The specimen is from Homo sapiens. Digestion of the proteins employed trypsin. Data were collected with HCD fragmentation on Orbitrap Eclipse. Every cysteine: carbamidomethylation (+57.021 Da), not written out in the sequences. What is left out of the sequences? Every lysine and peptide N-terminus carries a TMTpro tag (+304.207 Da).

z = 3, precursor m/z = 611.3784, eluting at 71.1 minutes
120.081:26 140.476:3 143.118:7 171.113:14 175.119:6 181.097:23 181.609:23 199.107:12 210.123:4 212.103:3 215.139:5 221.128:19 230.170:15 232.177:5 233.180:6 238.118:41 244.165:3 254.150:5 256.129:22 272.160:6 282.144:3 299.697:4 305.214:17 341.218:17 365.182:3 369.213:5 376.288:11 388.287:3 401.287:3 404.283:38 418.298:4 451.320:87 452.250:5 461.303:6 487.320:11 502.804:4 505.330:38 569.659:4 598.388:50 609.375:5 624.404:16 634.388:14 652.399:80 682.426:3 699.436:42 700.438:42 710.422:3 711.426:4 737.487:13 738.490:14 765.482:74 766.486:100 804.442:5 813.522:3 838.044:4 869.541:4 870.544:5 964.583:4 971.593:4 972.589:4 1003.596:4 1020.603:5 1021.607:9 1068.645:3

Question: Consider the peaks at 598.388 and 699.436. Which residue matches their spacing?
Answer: The match is threonine (T): gap 101.048, residue mass 101.048.

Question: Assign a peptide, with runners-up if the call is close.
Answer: VTFLPTGITFK 0.99

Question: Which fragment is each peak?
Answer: 120.08 is Imm-F; 143.12 is internal GI-CO; 171.11 is internal GI; 181.10 is internal PT-H2O; 199.11 is internal PT; 215.14 is internal IT; 238.12 is internal PTG-H2O; 254.15 is internal TGI-H2O; 256.13 is internal PTG; 272.16 is internal TGI; 299.70 is y2 2+; 305.21 is tag ion; 341.22 is y3-H2O 2+; 369.21 is internal LPTG; 376.29 is a1; 404.28 is b1; 451.32 is y1; 487.32 is b2-H2O; 505.33 is b2; 598.39 is y2; 624.40 is a3; 634.39 is b3-H2O; 652.40 is b3; 699.44 is y3; 737.49 is a4; 765.48 is b4; 869.54 is y5; 1020.60 is b7